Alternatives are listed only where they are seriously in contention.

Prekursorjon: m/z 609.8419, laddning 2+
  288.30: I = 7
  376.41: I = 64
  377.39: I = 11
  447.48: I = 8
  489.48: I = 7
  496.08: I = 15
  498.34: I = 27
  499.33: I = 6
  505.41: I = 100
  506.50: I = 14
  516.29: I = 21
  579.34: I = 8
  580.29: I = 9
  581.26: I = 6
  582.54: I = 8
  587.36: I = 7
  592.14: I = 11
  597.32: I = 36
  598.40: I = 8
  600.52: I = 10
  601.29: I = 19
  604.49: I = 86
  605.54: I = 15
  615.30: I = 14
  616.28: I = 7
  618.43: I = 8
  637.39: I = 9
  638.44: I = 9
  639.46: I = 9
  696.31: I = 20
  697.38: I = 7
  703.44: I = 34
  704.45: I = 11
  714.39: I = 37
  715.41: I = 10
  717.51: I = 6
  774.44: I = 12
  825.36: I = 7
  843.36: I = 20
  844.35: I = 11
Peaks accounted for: y2 505.41; y3 604.49; y1 376.41; b7 714.39; b6-H2O 597.32; y4 703.44; b5-H2O 498.34; b5 516.29; b8 843.36; b7-H2O 696.31; y7++ 496.08; y3 13C 605.54; b6 615.30; y2 13C 506.50; y5 774.44; y1 13C 377.39; b8 13C 844.35; y4 13C 704.45; b7 13C 715.41; b6-H2O 13C 598.40; a3 288.30; b7-H2O 13C 697.38; b8-H2O 825.36; b6 13C 616.28; b5-H2O 13C 499.33
Suggested sequence: EVSEAVVEK(tmt)
Reliability: confident, 99%
Elemental formula: C50[13C]4H92N11[15N]O19 | Calculated monoisotopic mass: 1217.6706 Da | Precursor mass error: -1.1 ppm | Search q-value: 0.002 | Species: Mus musculus | Precursor neutral mass: 1217.669 Da

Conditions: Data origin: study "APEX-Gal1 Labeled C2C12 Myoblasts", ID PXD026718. The origin of the sample is Mus musculus. Sample details: strain: C2C12; material: myoblast cells; treatment: APEX-galectin-1 proximity labeling; extract: streptavidin enrichment of biotinylated proteins. Proteins were digested with trypsin. Instrument: Orbitrap Fusion (fragmentation by CID). Fragments were measured at unit resolution, so match them within 0.5 m/z.